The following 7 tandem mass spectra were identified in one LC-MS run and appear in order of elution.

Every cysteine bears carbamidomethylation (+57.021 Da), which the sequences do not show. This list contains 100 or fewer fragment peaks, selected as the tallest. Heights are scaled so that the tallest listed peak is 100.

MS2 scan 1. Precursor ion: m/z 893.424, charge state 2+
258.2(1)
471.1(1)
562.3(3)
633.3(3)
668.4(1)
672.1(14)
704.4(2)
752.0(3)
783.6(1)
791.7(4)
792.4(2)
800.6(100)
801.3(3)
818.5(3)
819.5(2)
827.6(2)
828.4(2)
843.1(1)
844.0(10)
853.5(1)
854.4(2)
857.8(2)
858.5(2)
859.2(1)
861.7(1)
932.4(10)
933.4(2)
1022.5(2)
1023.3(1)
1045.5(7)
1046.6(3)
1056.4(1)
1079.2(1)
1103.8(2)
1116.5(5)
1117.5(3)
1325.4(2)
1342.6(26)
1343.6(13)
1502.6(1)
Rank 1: VSPCPEALNNAACNIR
Conf.: 99%
Other possibilities: none close
Molecular formula: C72H120N24O25S2 | Bonds covered: 11 of 15
Fragment assignments: 562.3 [y(4)+], 633.3 [y(5)+], 704.4 [y(6)+], 818.5 [y(7)+], 932.4 [y(8)+], 1045.5 [y(9)+], 1116.5 [y(10)+], 1342.6 [y(12)+], 672.1 [y(12)++], 752.0 [y(13)++], 800.6 [y(14)++], 844.0 [y(15)++], 854.4 [b(8)+], 819.5 [y(7)+ M+1], 933.4 [y(8)+ M+1], 1046.6 [y(9)+ M+1], 1117.5 [y(10)+ M+1], 1343.6 [y(12)+ M+1]

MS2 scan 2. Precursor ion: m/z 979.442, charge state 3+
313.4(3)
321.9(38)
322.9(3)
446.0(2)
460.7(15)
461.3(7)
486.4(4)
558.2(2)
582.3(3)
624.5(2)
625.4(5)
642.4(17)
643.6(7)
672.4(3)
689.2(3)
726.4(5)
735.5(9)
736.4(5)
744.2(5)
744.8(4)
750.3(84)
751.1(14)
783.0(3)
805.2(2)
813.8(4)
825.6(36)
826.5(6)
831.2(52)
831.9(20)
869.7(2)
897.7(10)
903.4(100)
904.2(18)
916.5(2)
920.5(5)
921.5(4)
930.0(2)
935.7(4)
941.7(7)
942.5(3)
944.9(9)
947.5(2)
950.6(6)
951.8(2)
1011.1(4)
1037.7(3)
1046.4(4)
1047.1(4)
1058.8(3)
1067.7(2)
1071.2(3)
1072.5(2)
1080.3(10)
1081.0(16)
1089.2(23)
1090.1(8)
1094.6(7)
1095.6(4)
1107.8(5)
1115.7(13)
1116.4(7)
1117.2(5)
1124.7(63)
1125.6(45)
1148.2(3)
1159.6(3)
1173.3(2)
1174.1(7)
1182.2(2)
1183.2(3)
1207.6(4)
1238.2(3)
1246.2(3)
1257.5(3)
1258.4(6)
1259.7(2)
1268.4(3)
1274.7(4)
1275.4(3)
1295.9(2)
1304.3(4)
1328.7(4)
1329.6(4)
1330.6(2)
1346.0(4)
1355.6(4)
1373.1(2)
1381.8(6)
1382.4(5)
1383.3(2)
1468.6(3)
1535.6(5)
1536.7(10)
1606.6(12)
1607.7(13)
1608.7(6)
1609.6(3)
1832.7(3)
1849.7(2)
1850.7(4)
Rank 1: NDTDQDAPYYQRPSSYDYDPTLRR
Conf.: 99%
Other possibilities: none close
Molecular formula: C126H182N36O46 | Bonds covered: 9 of 23
Fragment assignments: 642.4 [y(5)+], 321.9 [y(5)++], 920.5 [y(7)+], 460.7 [y(7)++], 735.5 [y(12)++], 1089.2 [y(17)++], 1124.7 [y(18)++], 750.3 [y(18)+++], 1182.2 [y(19)++], 1246.2 [y(20)++], 831.2 [y(20)+++], 903.4 [y(22)+++], 446.0 [b(4)+], 689.2 [b(6)+], 1148.2 [b(19)++], 1381.8 [b(23)++], 625.4 [y(5)-NH3+], 1355.6 [y(11)-NH3+], 1607.7 [y(13)-H2O+], 1080.3 [y(17)-H2O++], 1115.7 [y(18)-H2O++], 1536.7 [a(13)+], 643.6 [y(5)+ M+1], 1608.7 [y(13)-H2O+ M+1]

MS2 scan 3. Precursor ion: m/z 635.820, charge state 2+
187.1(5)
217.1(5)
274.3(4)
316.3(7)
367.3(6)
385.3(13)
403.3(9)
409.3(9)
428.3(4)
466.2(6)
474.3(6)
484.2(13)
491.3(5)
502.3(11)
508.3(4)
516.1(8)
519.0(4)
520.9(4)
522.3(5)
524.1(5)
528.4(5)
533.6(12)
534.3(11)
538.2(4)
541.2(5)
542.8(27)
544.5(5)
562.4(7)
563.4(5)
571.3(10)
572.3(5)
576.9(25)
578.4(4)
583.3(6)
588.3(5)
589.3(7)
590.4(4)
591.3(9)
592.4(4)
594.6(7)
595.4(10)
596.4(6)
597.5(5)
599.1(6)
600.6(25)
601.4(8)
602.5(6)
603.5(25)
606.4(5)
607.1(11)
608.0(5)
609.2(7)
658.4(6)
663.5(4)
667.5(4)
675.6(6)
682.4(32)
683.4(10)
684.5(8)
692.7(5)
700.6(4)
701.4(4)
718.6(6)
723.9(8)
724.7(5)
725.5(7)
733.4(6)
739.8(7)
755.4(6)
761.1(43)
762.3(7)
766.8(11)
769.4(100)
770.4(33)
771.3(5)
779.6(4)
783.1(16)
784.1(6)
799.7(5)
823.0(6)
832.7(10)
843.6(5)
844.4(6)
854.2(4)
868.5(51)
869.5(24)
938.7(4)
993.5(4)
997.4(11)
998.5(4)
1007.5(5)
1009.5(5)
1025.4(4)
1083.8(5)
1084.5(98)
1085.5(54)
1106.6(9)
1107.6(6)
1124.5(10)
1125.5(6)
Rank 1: SVSEVSSWYVK
Conf.: 99%
Other possibilities: none close
Molecular formula: C58H87N13O19 | Bonds covered: 9 of 10
Fragment assignments: 409.3 [y(3)+], 595.4 [y(4)+], 682.4 [y(5)+], 769.4 [y(6)+], 868.5 [y(7)+], 997.4 [y(8)+], 1084.5 [y(9)+], 542.8 [y(9)++], 187.1 [b(2)+], 403.3 [b(4)+], 502.3 [b(5)+], 589.3 [b(6)+], 1025.4 [b(9)+], 1124.5 [b(10)+], 484.2 [b(5)-H2O+], 571.3 [b(6)-H2O+], 658.4 [b(7)-H2O+], 844.4 [b(8)-H2O+], 1007.5 [b(9)-H2O+], 1106.6 [b(10)-H2O+], 474.3 [a(5)+], 385.3 [b(4)-H2O+ or y(6)++], 572.3 [b(6)-H2O+ M+1], 683.4 [y(5)+ M+1], 770.4 [y(6)+ M+1], 869.5 [y(7)+ M+1], 998.5 [y(8)+ M+1], 1085.5 [y(9)+ M+1], 1107.6 [b(10)-H2O+ M+1], 1125.5 [b(10)+ M+1]

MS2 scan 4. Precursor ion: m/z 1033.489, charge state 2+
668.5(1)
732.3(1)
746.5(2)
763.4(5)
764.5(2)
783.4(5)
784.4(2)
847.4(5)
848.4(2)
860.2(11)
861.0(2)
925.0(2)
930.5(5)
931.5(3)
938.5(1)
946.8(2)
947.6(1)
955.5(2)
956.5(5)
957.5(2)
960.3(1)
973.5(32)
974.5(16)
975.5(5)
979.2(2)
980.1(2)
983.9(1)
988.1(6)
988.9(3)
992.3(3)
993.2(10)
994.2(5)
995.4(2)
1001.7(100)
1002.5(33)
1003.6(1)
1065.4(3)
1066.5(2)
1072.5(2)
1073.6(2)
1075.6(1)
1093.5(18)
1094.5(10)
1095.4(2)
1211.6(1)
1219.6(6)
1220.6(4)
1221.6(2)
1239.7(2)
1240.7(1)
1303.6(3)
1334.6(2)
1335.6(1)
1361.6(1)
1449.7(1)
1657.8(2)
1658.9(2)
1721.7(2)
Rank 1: M[+15.9949]AELRDDFVPLGNCSPTK
Conf.: 99%
Other possibilities: none close
Molecular formula: C87H140N24O30S2 | Bonds covered: 7 of 17
Fragment assignments: 763.4 [y(7)+], 973.5 [y(9)+], 1072.5 [y(10)+], 1219.6 [y(11)+], 1334.6 [y(12)+], 860.2 [y(15)++], 847.4 [b(7)+], 1093.5 [b(9)+], 1303.6 [b(11)+], 1721.7 [b(15)+], 956.5 [y(9)-NH3+], 1065.4 [a(9)+], 764.5 [y(7)+ M+1], 848.4 [b(7)+ M+1], 957.5 [y(9)-NH3+ M+1], 974.5 [y(9)+ M+1], 1073.6 [y(10)+ M+1], 1094.5 [b(9)+ M+1], 1220.6 [y(11)+ M+1], 1335.6 [y(12)+ M+1]

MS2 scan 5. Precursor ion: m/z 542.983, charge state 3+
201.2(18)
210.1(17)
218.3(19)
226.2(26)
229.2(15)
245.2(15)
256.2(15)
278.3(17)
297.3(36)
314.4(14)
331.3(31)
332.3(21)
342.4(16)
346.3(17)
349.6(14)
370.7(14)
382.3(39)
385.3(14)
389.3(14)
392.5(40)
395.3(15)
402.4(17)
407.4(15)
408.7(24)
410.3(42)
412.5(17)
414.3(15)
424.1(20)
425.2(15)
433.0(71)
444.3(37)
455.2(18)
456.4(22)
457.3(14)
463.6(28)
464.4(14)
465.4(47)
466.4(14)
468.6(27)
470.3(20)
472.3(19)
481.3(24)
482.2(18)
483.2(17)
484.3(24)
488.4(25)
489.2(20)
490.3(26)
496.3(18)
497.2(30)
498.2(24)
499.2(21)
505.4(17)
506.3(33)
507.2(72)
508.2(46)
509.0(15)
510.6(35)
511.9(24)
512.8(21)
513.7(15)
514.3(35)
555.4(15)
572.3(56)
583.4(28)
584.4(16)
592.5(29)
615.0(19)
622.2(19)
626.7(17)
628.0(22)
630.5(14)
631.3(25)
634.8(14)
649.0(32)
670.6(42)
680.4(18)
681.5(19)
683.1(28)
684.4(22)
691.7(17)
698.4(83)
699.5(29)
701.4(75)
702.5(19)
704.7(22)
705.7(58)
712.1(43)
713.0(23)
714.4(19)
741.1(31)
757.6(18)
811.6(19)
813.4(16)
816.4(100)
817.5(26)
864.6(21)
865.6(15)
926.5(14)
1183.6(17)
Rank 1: IKDIIDLDEQILAK
Conf.: 99%
Other possibilities: none close
Molecular formula: C73H127N17O24 | Bonds covered: 11 of 13
Fragment assignments: 218.3 [y(2)+], 331.3 [y(3)+], 444.3 [y(4)+], 572.3 [y(5)+], 701.4 [y(6)+], 816.4 [y(7)+], 408.7 [y(7)++], 465.4 [y(8)++], 757.6 [y(13)++], 470.3 [b(4)+], 583.4 [b(5)+], 698.4 [b(6)+], 926.5 [b(8)+], 1183.6 [b(10)+], 592.5 [b(10)++], 649.0 [b(11)++], 705.7 [b(12)++], 741.1 [b(13)++], 201.2 [y(2)-NH3+], 680.4 [b(6)-H2O+], 555.4 [y(5)-NH3+ or a(5)+], 684.4 [y(6)-NH3+ or y(12)-H2O++], 699.5 [b(6)+ M+1], 702.5 [y(6)+ M+1], 817.5 [y(7)+ M+1]

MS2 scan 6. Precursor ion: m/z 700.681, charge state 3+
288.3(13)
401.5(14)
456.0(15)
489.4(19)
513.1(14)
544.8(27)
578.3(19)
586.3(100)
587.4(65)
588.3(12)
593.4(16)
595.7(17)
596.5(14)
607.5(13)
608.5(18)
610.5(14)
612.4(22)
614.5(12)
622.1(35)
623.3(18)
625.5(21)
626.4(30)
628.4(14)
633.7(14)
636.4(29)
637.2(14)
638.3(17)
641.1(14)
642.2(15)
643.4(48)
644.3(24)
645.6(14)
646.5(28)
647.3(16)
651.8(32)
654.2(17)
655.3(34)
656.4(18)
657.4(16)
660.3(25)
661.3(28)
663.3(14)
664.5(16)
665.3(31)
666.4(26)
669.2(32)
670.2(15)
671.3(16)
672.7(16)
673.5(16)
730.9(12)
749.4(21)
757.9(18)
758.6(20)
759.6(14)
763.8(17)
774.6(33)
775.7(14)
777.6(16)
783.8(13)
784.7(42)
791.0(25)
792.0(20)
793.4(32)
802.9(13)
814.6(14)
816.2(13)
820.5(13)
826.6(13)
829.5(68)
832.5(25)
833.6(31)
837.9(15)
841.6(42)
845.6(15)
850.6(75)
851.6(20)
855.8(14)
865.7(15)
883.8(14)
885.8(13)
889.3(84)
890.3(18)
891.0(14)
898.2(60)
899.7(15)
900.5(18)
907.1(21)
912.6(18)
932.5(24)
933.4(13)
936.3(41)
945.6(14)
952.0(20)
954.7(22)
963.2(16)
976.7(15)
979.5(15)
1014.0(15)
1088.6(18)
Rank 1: SSILNYLTDNEYTPNSLR
Conf.: 99%
Other possibilities: none close
Molecular formula: C91H142N24O33 | Bonds covered: 5 of 17
Fragment assignments: 489.4 [y(4)+], 586.3 [y(5)+], 979.5 [y(8)+], 655.3 [y(11)++], 793.4 [y(13)++], 757.9 [b(13)++], 288.3 [y(2)+ or b(3)+], 850.6 [y(14)++ or y(7)+], 898.2 [b(16)-H2O++ or y(15)-H2O++], 907.1 [y(15)++ or b(16)++]

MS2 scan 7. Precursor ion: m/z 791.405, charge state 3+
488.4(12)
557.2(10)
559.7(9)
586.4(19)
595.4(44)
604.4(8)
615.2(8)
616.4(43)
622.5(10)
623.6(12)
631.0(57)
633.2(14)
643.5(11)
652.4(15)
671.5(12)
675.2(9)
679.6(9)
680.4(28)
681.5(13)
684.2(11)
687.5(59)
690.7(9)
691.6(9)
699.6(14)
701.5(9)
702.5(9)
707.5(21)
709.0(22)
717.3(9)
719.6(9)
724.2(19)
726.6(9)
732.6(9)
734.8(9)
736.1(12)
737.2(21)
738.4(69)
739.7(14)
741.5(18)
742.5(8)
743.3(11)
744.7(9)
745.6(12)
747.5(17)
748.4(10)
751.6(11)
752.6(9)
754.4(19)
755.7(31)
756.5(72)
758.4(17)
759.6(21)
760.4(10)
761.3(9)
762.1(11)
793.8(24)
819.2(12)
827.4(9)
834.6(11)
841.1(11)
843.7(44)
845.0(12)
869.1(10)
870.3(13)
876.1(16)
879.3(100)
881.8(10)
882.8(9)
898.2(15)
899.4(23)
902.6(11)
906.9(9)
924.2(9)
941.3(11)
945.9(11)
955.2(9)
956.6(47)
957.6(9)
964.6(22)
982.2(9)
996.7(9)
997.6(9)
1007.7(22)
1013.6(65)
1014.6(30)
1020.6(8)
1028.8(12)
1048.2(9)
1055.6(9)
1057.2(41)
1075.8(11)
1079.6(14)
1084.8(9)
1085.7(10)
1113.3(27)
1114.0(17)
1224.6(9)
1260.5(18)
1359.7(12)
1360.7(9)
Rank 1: ICSGNTCPLDAAVGGIVAQEVLK
Conf.: 90%
Other possibilities: none close
Molecular formula: C100H170N28O34S2 | Bonds covered: 10 of 22
Fragment assignments: 488.4 [y(4)+], 616.4 [y(5)+], 687.5 [y(6)+], 956.6 [y(9)+], 1013.6 [y(10)+], 557.2 [y(11)++], 633.2 [b(6)+], 595.4 [b(11)++], 1260.5 [b(12)+], 631.0 [b(12)++], 1359.7 [b(13)+], 680.4 [b(13)++], 709.0 [b(14)++], 843.7 [b(17)++], 879.3 [b(18)++], 1007.7 [b(20)++], 1057.2 [b(21)++], 996.7 [y(10)-NH3+], 615.2 [b(6)-H2O+], 957.6 [y(9)+ M+1], 1014.6 [y(10)+ M+1], 1360.7 [b(13)+ M+1]

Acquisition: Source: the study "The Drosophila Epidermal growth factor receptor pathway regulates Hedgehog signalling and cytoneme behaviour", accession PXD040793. The sample under study is from Drosophila melanogaster. Conditions of this sample: material: whole larvae; genotype: act-Gal4, Gal80ts > UAS-Ihog-RFP; treatment: RFP-Trap pull-down of Ihog-RFP; time: 18 h transgene expression; extract: RFP-Trap immunoprecipitate. For digestion, trypsin was used. Mass spectrometer: LTQ Orbitrap Velos. Fragmentation method: CID. Fragment masses are of low resolution, good to about 0.5 m/z.